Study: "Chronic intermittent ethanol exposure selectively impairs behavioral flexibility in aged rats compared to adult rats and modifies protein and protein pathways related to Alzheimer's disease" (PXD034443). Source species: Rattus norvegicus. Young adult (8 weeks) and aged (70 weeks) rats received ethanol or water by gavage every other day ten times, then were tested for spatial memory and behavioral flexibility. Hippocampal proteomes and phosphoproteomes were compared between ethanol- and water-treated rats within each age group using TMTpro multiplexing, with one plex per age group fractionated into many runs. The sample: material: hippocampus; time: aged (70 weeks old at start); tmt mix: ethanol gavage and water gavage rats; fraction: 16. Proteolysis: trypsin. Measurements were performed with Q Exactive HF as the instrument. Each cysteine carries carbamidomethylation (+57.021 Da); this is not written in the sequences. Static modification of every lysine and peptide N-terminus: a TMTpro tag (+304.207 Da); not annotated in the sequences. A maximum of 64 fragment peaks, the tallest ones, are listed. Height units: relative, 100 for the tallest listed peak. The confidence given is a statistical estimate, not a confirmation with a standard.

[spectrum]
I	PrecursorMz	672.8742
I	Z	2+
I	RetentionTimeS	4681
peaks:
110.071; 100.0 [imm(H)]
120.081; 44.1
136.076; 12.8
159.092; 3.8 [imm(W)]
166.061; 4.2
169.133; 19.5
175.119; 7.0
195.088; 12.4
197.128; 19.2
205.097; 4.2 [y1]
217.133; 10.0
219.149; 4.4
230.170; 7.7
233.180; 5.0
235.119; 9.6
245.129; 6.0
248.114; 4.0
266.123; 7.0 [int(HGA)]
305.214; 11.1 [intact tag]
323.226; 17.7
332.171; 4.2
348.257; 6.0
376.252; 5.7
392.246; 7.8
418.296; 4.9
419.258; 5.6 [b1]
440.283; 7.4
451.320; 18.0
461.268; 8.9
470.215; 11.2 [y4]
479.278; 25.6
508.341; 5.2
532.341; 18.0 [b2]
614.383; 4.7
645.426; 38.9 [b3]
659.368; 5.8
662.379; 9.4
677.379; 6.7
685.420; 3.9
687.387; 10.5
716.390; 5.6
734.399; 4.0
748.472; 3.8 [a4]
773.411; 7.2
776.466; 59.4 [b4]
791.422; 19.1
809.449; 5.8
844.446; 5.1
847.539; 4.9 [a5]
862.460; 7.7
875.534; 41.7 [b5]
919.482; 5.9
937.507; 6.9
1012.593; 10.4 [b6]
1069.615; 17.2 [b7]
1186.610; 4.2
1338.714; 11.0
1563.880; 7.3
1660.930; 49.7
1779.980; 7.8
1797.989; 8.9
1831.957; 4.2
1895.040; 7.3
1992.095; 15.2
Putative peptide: NLLMVHGAW
Match confidence: 99%
Chemical formula: C56[13C]7H98N14[15N]2O14S
Theoretical neutral mass: 1343.7345 Da
Precursor error: -0.5 ppm
Bond coverage: 8 of 8
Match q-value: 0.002
Protein match: Phospholipid-transporting ATPase (Atp8a1, A6JDA0)
Protein positions: 766-774
Neutral mass: 1343.734 Da
Cleavage: one end was not made by the enzyme